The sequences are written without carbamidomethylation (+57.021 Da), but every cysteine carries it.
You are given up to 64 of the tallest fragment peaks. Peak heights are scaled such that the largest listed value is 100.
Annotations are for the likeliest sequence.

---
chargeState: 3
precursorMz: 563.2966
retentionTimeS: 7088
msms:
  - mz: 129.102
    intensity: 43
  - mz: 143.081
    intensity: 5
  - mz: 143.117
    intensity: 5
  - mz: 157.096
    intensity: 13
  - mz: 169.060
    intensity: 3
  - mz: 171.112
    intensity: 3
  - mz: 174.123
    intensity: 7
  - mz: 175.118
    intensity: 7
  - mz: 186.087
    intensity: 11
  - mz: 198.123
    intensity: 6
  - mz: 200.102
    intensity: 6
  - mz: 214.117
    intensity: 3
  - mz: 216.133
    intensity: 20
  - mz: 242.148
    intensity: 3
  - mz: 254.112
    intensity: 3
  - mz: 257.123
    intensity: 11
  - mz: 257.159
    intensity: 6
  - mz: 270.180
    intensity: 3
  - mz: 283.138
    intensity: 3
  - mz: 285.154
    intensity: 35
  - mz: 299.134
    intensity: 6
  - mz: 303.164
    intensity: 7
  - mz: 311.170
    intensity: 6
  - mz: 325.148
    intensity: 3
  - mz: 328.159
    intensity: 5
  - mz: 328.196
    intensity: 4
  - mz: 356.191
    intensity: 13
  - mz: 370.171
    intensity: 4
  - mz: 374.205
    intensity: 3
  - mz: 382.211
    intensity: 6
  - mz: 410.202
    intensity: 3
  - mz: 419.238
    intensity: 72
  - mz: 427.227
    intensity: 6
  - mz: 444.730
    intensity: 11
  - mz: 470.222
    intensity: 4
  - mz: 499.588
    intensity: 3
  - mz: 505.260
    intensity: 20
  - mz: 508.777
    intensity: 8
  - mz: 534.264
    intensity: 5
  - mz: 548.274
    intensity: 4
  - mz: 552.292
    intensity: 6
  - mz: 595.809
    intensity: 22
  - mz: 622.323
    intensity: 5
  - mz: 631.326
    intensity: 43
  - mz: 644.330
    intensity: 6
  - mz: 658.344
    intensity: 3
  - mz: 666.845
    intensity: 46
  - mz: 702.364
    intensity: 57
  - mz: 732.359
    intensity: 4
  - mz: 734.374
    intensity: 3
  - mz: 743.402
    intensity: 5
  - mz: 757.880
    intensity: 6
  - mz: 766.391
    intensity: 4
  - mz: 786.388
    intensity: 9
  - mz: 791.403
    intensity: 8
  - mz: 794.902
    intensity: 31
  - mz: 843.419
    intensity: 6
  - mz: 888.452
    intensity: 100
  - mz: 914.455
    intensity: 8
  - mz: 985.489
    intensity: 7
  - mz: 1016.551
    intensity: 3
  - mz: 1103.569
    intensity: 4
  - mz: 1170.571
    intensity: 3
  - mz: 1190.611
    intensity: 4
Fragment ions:
y1: 175.118
y3: 419.238
y4: 534.264
y6: 734.374
y7: 791.403
y8: 888.452
y8(2+): 444.730
y9: 1016.551
y9(2+): 508.777
y10: 1103.569
y10(2+): 552.292
y11: 1190.611
y11(2+): 595.809
y12(2+): 631.326
y13(2+): 666.845
y14(2+): 702.364
y15(2+): 766.391
y16(2+): 794.902
b2: 157.096
b3: 285.154
b4: 356.191
b5: 427.227
y12-18(2+): 622.323
y15-17(2+): 757.880
y16-17(2+): 786.388
b5-17: 410.202
a2: 129.102
a3: 257.159
a4: 328.196
int. AA: 143.081
int. GQ: 186.087
int. SK-18: 198.123
int. QA: 200.102
int. AAA: 214.117
int. SK: 216.133
int. GQA: 257.123
int. SSK: 303.164
int. GQAA: 328.159
int. PGSID: 470.222
Leading candidate: VGQAAASSKPGSIDPFR
Match probability: 99%
PTMs: none; Elemental formula: C73H118N22O24; Share of listed intensity explained: 84%; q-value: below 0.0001; Precursor neutral mass: 1686.868 Da

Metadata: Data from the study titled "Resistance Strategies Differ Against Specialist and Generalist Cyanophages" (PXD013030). Digestion enzyme: trypsin. Spectra from Q Exactive, fragmentation method HCD.